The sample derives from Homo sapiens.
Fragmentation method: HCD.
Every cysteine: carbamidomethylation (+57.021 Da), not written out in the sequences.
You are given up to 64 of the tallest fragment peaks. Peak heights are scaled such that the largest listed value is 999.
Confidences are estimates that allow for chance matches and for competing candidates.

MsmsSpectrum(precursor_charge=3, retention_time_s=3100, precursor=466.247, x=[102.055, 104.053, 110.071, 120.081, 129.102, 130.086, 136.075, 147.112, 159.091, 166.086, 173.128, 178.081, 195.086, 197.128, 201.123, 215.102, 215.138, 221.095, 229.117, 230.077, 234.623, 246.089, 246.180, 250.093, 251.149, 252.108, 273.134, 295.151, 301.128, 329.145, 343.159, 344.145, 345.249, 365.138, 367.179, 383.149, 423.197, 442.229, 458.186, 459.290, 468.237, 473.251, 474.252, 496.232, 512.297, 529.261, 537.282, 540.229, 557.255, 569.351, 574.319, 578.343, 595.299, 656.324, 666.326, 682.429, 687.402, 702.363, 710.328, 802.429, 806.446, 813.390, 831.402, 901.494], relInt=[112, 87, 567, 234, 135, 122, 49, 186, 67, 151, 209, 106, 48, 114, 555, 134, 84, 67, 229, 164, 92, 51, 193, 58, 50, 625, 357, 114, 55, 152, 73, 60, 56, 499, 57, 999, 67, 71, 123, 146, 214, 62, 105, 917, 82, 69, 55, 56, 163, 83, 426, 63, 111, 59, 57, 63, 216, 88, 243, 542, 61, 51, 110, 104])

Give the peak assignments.
147.112 -> y1, 246.180 -> y2, 345.249 -> y3, 173.128 -> y3²⁺, 459.290 -> y4, 574.319 -> y5, 687.402 -> y6, 802.429 -> y7, 901.494 -> y8, 252.108 -> b2, 383.149 -> b3, 496.232 -> b4, 595.299 -> b5, 710.328 -> b6, 129.102 -> y1-H2O, 130.086 -> y1-NH3, 365.138 -> b3-H2O, 468.237 -> a4, 201.123 -> internal-DL-CO, 215.102 -> internal-VD, 229.117 -> internal-DL, 230.077 -> internal-DN, 246.089 -> internal-NM, 329.145 -> internal-DNV, 343.159 -> internal-LDN, 344.145 -> internal-DLD, 442.229 -> internal-LDNV, 458.186 -> internal-DLDN, 104.053 -> imm M, 110.071 -> imm H

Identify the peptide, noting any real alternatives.
* HNMIVDLDNVVK, 99%